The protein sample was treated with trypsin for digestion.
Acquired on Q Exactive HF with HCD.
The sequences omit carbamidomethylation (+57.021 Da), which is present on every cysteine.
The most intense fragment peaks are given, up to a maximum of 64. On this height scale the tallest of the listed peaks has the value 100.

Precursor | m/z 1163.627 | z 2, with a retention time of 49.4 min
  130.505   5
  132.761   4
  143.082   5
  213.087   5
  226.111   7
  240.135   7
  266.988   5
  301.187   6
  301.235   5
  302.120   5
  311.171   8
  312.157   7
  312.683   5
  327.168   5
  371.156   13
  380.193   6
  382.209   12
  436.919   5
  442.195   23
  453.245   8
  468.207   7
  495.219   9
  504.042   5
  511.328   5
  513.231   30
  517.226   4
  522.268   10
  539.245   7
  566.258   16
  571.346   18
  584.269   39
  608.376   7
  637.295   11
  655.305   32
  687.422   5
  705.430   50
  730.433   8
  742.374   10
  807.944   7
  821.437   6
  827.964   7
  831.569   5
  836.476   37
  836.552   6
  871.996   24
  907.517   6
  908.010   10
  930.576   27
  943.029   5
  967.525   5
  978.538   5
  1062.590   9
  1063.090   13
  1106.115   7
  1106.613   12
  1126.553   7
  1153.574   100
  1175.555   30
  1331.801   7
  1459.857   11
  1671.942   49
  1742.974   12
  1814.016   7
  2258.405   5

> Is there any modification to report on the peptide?
The answer is no.

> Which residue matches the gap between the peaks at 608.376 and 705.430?
Peak-to-peak difference 97.054; matches proline (P), residue mass 97.053.

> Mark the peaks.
[(143.08, "AA internal"), (213.09, "PD internal"), (240.14, "PAA internal"), (301.19, "y3"), (311.17, "PAAA internal"), (327.17, "SPAA internal"), (371.16, "b4"), (382.21, "PAAAA internal"), (442.20, "b5"), (453.25, "PAAAAA internal"), (495.22, "b6-H2O"), (511.33, "y5"), (513.23, "b6"), (566.26, "b7-H2O"), (584.27, "b7"), (608.38, "y6"), (637.30, "b8-H2O"), (655.31, "b8"), (705.43, "y7"), (730.43, "y15^2"), (827.96, "y17-NH3^2"), (836.48, "y17^2"), (872.00, "y18^2"), (907.52, "y19^2"), (930.58, "y9"), (943.03, "y20^2"), (978.54, "y21^2"), (1062.59, "y23^2"), (1063.09, "y23^2+i"), (1106.12, "y24^2"), (1106.61, "y24^2+i"), (1331.80, "y13"), (1459.86, "y15"), (1671.94, "y17"), (1742.97, "y18"), (1814.02, "y19")]

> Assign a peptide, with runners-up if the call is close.
DSPAAAAAPDGATATKPKPPPIGPK
Match confidence: 0.99
Other possibilities: -

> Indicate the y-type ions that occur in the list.
y3, y5, y6, y7, y9, y13, y15, y17, y18, y19, y20, y21, y23 and y24.

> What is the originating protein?
Photosystem I reaction center subunit IV A, chloroplastic (PSAE1, Q9S831, Arabidopsis thaliana), residues 58 to 82 (shared; other genes: 2).

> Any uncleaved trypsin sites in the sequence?
None were missed.

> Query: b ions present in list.
b4, b5, b6, b7 and b8.